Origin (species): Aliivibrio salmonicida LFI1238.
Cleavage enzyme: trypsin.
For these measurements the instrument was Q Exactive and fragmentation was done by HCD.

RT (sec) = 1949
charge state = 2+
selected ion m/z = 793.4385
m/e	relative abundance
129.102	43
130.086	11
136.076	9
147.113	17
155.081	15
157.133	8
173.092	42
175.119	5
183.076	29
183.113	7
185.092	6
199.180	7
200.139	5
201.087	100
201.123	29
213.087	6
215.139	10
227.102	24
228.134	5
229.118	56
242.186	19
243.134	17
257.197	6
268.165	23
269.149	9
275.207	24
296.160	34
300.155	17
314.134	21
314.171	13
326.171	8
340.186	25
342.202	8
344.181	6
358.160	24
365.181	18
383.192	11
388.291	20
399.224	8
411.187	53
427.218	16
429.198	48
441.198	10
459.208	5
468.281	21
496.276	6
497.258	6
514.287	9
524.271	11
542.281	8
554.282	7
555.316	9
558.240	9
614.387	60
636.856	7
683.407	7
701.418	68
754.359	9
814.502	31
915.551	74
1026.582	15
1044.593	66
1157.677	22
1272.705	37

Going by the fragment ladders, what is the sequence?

With a charge of 2+, the precursor at m/z 793.4385 amounts to 1584.862 Da as a neutral molecule.

y series, reading in from the C-terminus, initial value water plus a proton (19.018):
y1 147.113: +128.095 = K
y2 275.207: +128.094 = K
y3 388.291: +113.084 = L/I
y5 614.387: +226.096 = a gap that could be E + P
y6 701.418: +87.031 = S
y7 814.502: +113.084 = L/I
y8 915.551: +101.049 = T
y9 1044.593: +129.042 = E
y10 1157.677: +113.084 = L/I
y11 1272.705: +115.028 = D
The whole peptide (MH+) lies 313.16 above the last y ion, matching an unread stretch

b ladder as read from the N-terminus, with a proton (1.007) as the base:
b2 201.087: +200.080 = a gap that could be A + E
b3 314.171: +113.084 = L/I
b4 429.198: +115.027 = D
b5 542.281: +113.083 = L/I

Sequence with mass gaps: (200.080 Da)LDLETLS(226.096 Da)LKK. L = Leu or Ile.

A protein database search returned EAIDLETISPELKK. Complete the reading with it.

The gap of 200.080 is EA, calculated 200.080.
The gap of 226.096 is PE, calculated 226.095.
The peptide's calculated mass is 1584.861 Da.

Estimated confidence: high, 99%
Explained peaks:
* 129.102 = y1-H2O
* 130.086 = y1-NH3
* 147.113 = y1
* 173.092 = a2
* 183.076 = b2-H2O
* 183.113 = internal IS-H2O
* 185.092 = internal SP
* 201.087 = b2
* 201.123 = internal IS
* 215.139 = internal TI
* 227.102 = internal PE
* 229.118 = internal ID
* 242.186 = internal LK
* 243.134 = internal LE
* 257.197 = y2-H2O
* 275.207 = y2
* 296.160 = b3-H2O
* 300.155 = internal AID
* 314.134 = internal SPE
* 314.171 = b3
* 326.171 = internal LET-H2O
* 340.186 = internal PEL
* 342.202 = internal IDL
* 344.181 = internal LET
* 358.160 = internal DLE
* 388.291 = y3
* 399.224 = internal TISP
* 411.187 = b4-H2O
* 427.218 = internal ISPE
* 429.198 = b4
* 459.208 = internal DLET
* 468.281 = internal PELK
* 514.287 = y9-NH3++
* 524.271 = b5-H2O
* 542.281 = b5
* 614.387 = y5
* 636.856 = y11++
* 683.407 = y6-H2O
* 701.418 = y6
* 754.359 = b7-H2O
* 814.502 = y7
* 915.551 = y8
* 1026.582 = y9-H2O
* 1044.593 = y9
* 1157.677 = y10
* 1272.705 = y11